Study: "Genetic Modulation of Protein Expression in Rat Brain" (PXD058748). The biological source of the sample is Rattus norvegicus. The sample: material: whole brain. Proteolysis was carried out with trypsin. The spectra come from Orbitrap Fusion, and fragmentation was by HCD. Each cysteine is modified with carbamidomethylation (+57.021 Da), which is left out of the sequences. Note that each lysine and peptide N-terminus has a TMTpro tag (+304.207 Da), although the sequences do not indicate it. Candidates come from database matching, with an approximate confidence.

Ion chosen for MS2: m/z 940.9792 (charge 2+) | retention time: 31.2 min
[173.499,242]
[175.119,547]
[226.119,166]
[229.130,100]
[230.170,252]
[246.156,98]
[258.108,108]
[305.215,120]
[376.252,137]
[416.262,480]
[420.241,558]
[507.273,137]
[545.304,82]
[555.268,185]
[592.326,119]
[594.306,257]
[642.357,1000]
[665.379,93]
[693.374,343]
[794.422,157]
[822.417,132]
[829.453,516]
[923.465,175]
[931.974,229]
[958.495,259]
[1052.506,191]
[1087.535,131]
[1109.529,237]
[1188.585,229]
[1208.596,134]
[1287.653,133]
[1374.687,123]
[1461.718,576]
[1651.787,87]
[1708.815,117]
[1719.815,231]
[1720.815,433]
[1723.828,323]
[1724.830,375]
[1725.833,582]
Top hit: DSSVTEEGVQEAVAR, 99%
PTMs: only the fixed ones; Monoisotopic mass: 1879.9448 Da; Matched intensity: 58%; Backbone bonds with an ion: 13 of 14; From protein: Malonyl-CoA-acyl carrier protein transacylase (Mcat, D3ZPF2)
Annotation: {"y1": 175.119, "y2-NH3": 229.130, "y2": 246.156, "internal-QE": 258.108, "cleaved tag": 305.215, "y4": 416.262, "b1": 420.241, "b2": 507.273, "y5": 545.304, "b3": 594.306, "a4": 665.379, "b4": 693.374, "b5": 794.422, "y8": 829.453, "b6": 923.465, "precursor-H2O 2+": 931.974, "y9": 958.495, "b7": 1052.506, "y10": 1087.535, "b8": 1109.529, "y11": 1188.585, "b9": 1208.596, "y12": 1287.653, "y13": 1374.687, "y14": 1461.718}